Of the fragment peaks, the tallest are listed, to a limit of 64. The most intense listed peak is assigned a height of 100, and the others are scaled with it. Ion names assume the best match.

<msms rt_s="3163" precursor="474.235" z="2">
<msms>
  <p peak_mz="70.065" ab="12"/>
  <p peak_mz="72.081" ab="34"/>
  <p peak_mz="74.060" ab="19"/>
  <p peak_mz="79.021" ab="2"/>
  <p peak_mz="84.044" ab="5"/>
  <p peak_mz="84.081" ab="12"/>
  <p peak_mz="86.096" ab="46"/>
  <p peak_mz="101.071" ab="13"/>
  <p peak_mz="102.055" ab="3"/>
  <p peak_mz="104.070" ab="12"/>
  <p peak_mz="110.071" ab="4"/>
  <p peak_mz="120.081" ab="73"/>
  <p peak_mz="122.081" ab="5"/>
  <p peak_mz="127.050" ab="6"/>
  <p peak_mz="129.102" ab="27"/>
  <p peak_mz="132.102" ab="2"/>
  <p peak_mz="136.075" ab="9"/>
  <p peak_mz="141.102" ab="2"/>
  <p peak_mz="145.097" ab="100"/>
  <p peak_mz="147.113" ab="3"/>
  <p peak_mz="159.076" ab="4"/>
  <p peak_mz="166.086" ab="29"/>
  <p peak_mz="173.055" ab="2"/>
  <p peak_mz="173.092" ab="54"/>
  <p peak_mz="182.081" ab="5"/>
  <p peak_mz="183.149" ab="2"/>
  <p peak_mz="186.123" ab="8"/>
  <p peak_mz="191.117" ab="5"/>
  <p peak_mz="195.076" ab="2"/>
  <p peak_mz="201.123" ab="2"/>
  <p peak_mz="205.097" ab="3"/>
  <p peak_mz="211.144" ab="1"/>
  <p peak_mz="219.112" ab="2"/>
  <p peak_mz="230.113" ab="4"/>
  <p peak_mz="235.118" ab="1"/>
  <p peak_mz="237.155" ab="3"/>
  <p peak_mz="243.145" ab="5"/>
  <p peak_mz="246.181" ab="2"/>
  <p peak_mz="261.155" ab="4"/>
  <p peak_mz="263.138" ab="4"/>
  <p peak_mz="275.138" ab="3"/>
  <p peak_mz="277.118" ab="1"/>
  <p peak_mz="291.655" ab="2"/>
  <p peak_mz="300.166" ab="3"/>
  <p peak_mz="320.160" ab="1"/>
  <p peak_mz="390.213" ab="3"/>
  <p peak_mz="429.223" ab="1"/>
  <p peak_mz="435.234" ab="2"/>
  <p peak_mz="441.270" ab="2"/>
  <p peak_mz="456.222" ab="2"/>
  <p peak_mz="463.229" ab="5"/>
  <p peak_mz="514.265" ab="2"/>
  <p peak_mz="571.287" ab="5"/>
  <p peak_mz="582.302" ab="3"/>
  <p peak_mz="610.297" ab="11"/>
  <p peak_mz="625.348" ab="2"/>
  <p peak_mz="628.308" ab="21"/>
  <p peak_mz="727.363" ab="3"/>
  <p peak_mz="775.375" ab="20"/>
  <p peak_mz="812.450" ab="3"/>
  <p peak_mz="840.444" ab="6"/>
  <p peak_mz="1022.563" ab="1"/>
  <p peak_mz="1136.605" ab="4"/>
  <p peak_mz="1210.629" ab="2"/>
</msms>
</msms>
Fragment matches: 166.086: y1 +F | 514.265: y4 +KGY | 571.287: y5 +G | 628.308: y6 +G | 775.375: y7 +F | 173.092: b2 +TA | 320.160: b3 +F | 74.060: a1 | 145.097: a2 | 186.123: internal-GK | 191.117: internal-AF-CO | 205.097: internal-FG | 219.112: internal-AF | 243.145: internal-GGK | 300.166: internal-GGKG | 390.213: internal-FGGK | 84.081: K-NH3 immonium | 120.081: F immonium | 136.075: Y immonium
Interpretation: TAFGGKGYF (prob. 0.99)
Modified residues: none; Monoisotopic mass: 946.4549 Da; Explained intensity: 59%; Bonds covered: 5 of 8; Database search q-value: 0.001; Taxon: Homo sapiens

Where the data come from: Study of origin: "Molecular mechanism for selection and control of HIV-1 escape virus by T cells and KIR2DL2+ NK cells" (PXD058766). Organisms in this study: Homo sapiens and Human immunodeficiency virus 1. The experiment did not involve protease digestion of the sample. Acquisition instrument: Q Exactive HF.